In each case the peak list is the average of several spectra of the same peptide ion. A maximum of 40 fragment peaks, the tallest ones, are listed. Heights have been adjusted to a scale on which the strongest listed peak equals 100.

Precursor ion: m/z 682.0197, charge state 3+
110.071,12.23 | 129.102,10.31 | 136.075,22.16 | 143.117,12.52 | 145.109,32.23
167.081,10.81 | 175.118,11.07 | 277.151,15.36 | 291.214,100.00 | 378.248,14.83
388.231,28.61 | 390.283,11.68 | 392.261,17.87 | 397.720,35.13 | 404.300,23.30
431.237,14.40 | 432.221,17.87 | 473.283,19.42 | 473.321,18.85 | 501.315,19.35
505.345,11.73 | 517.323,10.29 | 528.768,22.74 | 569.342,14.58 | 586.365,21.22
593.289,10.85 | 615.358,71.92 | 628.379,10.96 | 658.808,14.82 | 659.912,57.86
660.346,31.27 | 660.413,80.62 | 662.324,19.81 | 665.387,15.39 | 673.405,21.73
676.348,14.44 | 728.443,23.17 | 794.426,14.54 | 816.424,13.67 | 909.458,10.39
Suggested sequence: [iTRAQ4plex]-SVGINIMEFDEMSRK[iTRAQ4plex], 99%
PTMs: an iTRAQ 4-plex tag on the N-terminus and an iTRAQ 4-plex tag on K15
Elemental formula: C82[13C]6H146N22[15N]2O27S2
Calculated mass: 2043.0373 Da
Residues the ladder does not order: S1-G3, M12-R14
Annotation:
mz,ion
145.11,whole tag
291.21,y1
388.23,b3
397.72,y5^2+
473.32,a4
501.32,b4
517.32,y3-NH3
528.77,y7^2+
593.29,y8^2+
615.36,b5
658.81,y9^2+
665.39,y4
676.35,p-NH3^3+
728.44,b6
794.43,y5
909.46,y6

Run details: The biological source of the sample is Plasmodium falciparum. How were the ions fragmented? By HCD.